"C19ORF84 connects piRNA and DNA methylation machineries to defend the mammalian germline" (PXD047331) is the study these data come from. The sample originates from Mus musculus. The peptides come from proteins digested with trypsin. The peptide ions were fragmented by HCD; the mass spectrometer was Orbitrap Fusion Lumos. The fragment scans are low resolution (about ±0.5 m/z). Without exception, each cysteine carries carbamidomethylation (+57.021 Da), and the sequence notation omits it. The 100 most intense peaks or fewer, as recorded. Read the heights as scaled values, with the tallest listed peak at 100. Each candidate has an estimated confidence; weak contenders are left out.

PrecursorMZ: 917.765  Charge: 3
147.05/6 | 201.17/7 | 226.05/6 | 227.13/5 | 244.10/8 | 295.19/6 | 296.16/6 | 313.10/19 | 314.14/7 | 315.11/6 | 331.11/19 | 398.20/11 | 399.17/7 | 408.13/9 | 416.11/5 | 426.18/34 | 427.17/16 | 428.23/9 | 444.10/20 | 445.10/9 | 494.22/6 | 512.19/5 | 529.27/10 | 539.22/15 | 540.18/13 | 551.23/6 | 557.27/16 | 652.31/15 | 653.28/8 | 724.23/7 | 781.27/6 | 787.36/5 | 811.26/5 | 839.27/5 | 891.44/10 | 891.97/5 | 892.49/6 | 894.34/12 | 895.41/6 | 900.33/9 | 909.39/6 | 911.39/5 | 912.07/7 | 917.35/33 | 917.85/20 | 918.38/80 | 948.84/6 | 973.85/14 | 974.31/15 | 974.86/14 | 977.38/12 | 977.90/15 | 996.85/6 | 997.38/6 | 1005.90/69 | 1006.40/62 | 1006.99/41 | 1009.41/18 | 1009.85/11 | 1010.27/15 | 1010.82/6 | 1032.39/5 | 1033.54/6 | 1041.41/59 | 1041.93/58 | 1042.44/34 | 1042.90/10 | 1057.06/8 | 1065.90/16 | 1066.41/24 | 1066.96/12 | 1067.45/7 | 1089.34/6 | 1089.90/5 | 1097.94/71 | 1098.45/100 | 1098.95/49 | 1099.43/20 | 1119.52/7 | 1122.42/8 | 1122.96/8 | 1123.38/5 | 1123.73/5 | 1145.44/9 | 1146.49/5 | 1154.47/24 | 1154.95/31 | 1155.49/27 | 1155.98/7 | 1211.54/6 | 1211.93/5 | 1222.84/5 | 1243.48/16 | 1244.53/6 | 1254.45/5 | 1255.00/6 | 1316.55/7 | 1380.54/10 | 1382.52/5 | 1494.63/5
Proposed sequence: ENSLILAGGDCQLHSM(ox)DLETGAFTR [very strong, 99%]
Modified residues: oxidation on M16
Molecular formula: C114H183N33O42S2
Backbone bonds with an ion: 16 of 24
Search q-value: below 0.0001
Protein's organism: Mus musculus
Order not fixed by the main ion series: E1-N2, Q12-L13, S15-M16, L18-E19, A22-R25
Explained peaks: 494.22 (y4); 551.23 (y5); 652.31 (y6); 894.34 (y8); 1009.41 (y9); 1243.48 (y11); 1380.54 (y12); 811.26 (y14^2+); 891.44 (y15^2+); 948.84 (y16^2+); 1005.90 (y18^2+); 1041.41 (y19^2+); 1098.45 (y20^2+); 1154.95 (y21^2+); 1254.45 (y23^2+); 244.10 (b2); 331.11 (b3); 444.10 (b4); 557.27 (b5); 1145.44 (y21-18^2+); 226.05 (b2-18); 313.10 (b3-18); 426.18 (b4-18); 539.22 (b5-18); 724.23 (b7-17); 529.27 (a5); 895.41 (y8 iso1); 1244.53 (y11 iso1)